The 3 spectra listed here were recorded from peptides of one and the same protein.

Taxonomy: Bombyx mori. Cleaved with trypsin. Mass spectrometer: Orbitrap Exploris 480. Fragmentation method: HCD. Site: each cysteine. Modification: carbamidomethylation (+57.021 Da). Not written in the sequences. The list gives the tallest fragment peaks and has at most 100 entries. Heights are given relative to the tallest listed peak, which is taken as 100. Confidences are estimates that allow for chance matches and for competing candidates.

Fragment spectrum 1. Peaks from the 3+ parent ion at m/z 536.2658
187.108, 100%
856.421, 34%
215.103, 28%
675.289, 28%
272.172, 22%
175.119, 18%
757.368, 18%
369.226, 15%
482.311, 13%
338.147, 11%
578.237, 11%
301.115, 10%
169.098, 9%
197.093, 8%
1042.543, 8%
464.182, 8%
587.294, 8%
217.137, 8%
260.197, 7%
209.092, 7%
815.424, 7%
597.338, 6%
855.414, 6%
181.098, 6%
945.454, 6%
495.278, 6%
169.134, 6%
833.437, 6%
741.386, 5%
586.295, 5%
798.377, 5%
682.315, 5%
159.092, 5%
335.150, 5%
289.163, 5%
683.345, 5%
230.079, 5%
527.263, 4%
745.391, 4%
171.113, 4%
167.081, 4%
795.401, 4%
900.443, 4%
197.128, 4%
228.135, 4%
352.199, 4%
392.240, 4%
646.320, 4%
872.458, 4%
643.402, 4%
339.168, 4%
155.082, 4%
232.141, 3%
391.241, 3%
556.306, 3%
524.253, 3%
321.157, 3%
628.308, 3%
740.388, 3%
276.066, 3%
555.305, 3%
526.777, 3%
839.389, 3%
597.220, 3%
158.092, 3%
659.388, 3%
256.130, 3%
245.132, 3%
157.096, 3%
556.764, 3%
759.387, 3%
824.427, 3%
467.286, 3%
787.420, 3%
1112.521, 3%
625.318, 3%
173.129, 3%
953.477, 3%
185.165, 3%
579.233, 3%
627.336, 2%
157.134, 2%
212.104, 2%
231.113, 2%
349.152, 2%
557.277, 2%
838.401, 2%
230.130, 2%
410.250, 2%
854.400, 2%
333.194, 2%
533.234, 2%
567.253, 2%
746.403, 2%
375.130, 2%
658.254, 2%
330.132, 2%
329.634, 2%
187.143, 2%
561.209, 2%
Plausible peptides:
1. MLIHPPGSVPNECR, probability 0.99
Identified fragments: y1-NH3 158.092; y1 175.119; a2 217.137; b2 245.132; y5-NH3²⁺ 329.634; y2 335.150; y5²⁺ 338.147; b4 495.278; y10²⁺ 556.764; y4-NH3 561.209; y4 578.237; b12-NH3²⁺ 628.308; y5 675.289; b7 746.403; b8-H2O 815.424; b8 833.437; y10 1112.521

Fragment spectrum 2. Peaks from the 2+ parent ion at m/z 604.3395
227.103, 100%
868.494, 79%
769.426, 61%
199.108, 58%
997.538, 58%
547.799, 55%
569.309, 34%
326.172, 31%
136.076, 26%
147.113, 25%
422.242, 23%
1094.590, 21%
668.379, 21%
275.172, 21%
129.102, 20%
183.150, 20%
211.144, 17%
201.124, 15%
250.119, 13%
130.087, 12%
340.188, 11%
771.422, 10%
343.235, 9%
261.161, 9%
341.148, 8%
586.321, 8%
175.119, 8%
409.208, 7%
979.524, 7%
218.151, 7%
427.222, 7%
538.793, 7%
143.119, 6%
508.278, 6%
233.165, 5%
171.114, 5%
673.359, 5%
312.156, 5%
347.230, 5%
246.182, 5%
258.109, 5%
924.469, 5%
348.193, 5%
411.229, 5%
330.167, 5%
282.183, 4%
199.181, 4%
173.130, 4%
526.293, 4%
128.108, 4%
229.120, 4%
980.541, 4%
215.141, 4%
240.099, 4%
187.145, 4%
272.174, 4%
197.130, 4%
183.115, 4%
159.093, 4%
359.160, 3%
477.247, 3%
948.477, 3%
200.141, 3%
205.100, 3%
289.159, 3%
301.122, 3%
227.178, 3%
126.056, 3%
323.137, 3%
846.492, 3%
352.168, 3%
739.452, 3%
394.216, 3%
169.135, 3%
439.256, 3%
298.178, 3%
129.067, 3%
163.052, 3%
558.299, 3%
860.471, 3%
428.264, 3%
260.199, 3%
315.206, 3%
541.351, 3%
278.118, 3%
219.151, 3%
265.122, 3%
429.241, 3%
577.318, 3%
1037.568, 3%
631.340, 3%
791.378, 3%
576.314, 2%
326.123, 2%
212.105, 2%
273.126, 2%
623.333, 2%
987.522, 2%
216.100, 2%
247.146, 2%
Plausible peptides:
1. IPEVTVFFGAK, probability 0.99
Identified fragments: GA internal 129.067; y1-H2O 129.102; y1-NH3 130.087; y1 147.113; a2 183.150; PE-CO internal 199.108; y2-H2O 200.141; y2-NH3 201.124; FG internal 205.100; b2 211.144; y2 218.151; VF-CO internal 219.151; PE internal 227.103; EV internal 229.120; VF internal 247.146; y3 275.172; EVT-H2O internal 312.156; PEV internal 326.172; EVT internal 330.167; b3 340.188; TVF internal 348.193; FFG internal 352.168; VFF internal 394.216; y4 422.242; PEVT internal 427.222; b4 439.256; PEVTV internal 526.293; y10-H2O²⁺ 538.793; y10²⁺ 547.799; y5 569.309; y6 668.379; PEVTVF internal 673.359; y7 769.426; y8 868.494; y9-H2O 979.524; y9 997.538; y10 1094.590

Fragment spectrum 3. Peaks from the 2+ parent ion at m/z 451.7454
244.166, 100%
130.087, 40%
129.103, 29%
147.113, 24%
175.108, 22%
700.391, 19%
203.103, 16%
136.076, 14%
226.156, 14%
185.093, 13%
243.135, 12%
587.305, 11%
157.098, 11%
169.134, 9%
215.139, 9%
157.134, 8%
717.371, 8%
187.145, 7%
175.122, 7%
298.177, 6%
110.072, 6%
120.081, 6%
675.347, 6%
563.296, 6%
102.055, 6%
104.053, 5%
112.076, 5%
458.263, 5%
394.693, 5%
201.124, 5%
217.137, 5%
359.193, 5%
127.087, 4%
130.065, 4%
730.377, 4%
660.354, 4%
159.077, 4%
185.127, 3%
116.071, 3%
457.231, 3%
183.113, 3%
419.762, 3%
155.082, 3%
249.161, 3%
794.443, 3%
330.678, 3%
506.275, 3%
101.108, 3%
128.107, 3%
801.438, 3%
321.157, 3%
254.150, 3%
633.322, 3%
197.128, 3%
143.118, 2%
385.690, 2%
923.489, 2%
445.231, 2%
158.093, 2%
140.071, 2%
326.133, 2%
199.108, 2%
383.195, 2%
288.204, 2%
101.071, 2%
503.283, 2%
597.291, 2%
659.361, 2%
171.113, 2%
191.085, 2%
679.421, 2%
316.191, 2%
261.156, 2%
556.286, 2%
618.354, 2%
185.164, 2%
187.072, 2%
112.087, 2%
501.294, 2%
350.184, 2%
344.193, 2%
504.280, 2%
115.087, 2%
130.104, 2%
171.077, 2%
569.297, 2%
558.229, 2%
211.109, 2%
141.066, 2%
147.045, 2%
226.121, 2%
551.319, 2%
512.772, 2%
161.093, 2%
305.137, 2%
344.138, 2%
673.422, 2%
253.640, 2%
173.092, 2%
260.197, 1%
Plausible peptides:
1. TTLEVDPK, probability 0.99
Identified fragments: immonium K 101.108; immonium E 102.055; y1-H2O 129.103; y1-NH3 130.087; y1-H2O 13C 130.104; y1 147.113; a2 175.108; b2-H2O 185.093; TL-CO internal 187.145; TL-H2O internal 197.128; b2 203.103; TL internal 215.139; y2-H2O 226.156; LE internal 243.135; y2 244.166; b3-H2O 298.177; b3 316.191; y3 359.193; b4 445.231; LEVD internal 457.231; y4 458.263; y5-H2O 569.297; y5 587.305; y6 700.391; y7 801.438
Likely interfering peptide: IMSTEDKQYLK (3+, m/z 452.57): y2 260.197; y4 551.319; y5 679.421; y6 794.443; y7 923.489

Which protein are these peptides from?
asparaginase (A0A8R1WP55).

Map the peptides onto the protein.
IPEVTVFFGAK (170-180), TTLEVDPK (211-218), MLIHPPGSVPNECR (219-232).

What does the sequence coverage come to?
They cover 9% of the protein, 33 of its 372 residues.